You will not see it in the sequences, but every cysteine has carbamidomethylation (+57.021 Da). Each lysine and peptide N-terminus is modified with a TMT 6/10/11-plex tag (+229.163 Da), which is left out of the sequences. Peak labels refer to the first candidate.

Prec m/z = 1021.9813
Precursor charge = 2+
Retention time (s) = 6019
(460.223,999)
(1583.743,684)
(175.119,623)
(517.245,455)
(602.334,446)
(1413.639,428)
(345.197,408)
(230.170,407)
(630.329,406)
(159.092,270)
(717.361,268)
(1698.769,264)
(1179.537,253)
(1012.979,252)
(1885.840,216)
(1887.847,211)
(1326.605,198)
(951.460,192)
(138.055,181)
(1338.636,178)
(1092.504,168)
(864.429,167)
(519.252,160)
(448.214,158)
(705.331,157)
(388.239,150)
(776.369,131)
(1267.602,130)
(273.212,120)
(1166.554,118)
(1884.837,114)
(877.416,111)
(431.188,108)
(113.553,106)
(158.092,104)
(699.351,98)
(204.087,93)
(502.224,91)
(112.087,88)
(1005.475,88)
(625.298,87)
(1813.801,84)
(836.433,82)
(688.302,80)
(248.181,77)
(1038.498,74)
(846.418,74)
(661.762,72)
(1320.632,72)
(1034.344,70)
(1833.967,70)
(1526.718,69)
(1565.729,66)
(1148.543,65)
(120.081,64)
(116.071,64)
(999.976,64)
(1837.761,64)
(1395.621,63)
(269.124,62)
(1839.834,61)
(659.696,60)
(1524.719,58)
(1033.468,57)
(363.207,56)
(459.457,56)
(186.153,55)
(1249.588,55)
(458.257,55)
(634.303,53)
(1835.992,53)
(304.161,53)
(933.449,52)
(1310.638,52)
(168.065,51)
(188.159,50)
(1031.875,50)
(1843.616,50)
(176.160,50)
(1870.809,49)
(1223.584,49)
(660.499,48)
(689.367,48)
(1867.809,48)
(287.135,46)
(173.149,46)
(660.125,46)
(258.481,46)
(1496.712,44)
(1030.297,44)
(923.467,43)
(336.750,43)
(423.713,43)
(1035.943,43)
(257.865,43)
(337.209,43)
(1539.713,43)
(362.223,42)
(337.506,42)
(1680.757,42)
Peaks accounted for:
175.119  y1 +R
304.161  y2 +E
448.214  y4 +GS
519.252  y5 +A
705.331  y6 +W
776.369  y7 +A
877.416  y8 +T
1005.475  y9 +Q
1092.504  y10 +S
1179.537  y11 +S
1326.605  y12 +F
1413.639  y13 +S
1526.718  y14 +I
1583.743  y15 +G
1698.769  y16 +D
345.197  b1 +D
460.223  b2 +D
517.245  b3 +G
630.329  b4 +I
717.361  b5 +S
864.429  b6 +F
951.460  b7 +S
1038.498  b8 +S
1166.554  b9 +Q
1267.602  b10 +T
1338.636  b11 +A
1524.719  b12 +W
158.092  y1-17
287.135  y2-17
431.188  y4-17
502.224  y5-17
688.302  y6-17
1395.621  y13-18
1565.729  y15-18
1680.757  y16-18
699.351  b5-18
846.418  b6-18
933.449  b7-18
1148.543  b9-18
1249.588  b10-18
1320.632  b11-18
602.334  a4
689.367  a5
836.433  a6
923.467  a7
1310.638  a11
1496.712  a12
1012.979  prec-18^2+
112.087  Imm-R-17
120.081  Imm-F
159.092  Imm-W
230.170  cleaved tag
Rank 1: DDGISFSSQTAWAGSER [0.99]
Elemental formula: C84[13C]4H132N23[15N]O32
Intensity explained: 74%
Protein match: Eukaryotic translation initiation factor 2 subunit 2 (Eif2s2, Q99L45)
Protein positions: 154-170
Measured neutral mass: 2041.948 Da
Order taken from the database: G14-S15

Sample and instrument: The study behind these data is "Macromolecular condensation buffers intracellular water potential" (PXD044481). The sample material stems from Mus musculus. The protease used was trypsin. The instrument in this experiment was Q Exactive; ions were fragmented by HCD.